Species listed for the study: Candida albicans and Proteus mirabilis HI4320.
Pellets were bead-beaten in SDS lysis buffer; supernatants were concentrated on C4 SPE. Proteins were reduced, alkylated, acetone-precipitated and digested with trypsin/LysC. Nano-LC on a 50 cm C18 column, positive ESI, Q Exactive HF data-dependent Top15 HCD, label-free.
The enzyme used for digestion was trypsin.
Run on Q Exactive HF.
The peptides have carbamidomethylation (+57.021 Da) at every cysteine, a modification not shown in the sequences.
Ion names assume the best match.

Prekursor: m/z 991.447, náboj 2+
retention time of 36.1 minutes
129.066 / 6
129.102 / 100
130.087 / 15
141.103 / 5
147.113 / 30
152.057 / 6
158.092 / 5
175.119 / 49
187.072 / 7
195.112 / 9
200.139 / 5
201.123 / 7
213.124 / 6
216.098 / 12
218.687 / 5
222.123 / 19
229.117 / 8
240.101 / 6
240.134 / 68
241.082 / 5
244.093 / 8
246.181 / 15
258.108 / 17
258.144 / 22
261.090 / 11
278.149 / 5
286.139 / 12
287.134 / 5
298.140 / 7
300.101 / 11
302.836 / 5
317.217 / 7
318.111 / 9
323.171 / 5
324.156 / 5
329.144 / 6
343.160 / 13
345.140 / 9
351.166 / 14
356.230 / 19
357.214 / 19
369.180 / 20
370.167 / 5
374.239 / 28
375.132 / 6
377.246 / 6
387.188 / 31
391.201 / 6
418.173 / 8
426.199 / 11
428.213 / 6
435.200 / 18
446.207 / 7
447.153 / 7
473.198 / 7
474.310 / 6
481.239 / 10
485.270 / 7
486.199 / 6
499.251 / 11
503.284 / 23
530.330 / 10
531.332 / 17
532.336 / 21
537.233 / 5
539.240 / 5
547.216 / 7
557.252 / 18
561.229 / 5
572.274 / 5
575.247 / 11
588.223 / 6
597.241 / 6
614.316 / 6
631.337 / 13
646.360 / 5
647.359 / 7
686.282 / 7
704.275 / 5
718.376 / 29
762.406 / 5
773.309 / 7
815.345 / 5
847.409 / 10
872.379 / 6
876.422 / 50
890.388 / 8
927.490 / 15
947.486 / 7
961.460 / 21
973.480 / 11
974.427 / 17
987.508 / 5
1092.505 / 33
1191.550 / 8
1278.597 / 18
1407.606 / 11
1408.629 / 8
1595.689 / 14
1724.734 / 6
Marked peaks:
- 147.113: y1+ +K
- 246.181: y2+ +V
- 374.239: y3+ +Q
- 503.284: y4+ +E
- 631.337: y5+ +Q
- 718.376: y6+ +S
- 847.409: y7+ +E
- 961.460: y8+ +N
- 481.239: y8++
- 1092.505: y9+ +M
- 1191.550: y10+ +V
- 1278.597: y11+ +S
- 1595.689: y14+ +GME
- 1724.734: y15+ +E
- 258.144: b2+ +EK
- 387.188: b3+ +E
- 575.247: b5+ +GM
- 890.388: b8+ +ESV
- 129.102: y1-H2O+
- 130.087: y1-NH3+
- 356.230: y3-H2O+
- 357.214: y3-NH3+
- 485.270: y4-H2O+
- 614.316: y5-NH3+
- 240.134: b2-H2O+
- 369.180: b3-H2O+
- 370.167: b3-NH3+
- 426.199: b4-H2O+
- 686.282: b6-H2O+
- 773.309: b7-H2O+
- 872.379: b8-H2O+
- 300.101: int(EGM-H2O)
- 318.111: int(EGM)
- 345.140: int(ESQ)
- 375.132: int(MNE)
- 446.207: int(KEGM)
- 447.153: int(EGME)
- 473.198: int(SQEQ)
Ranking:
1) EKEGMESVMNESQEQVK (secure, 99%)
Monoisotopic mass: 1980.8769 Da
Bond coverage: 14 of 16
Protein: Protein GrpE (grpE, B4F059)
Location: 16-32
Neutral mass: 1980.879 Da
Residues the ladder does not order: E1-K2, G4-M5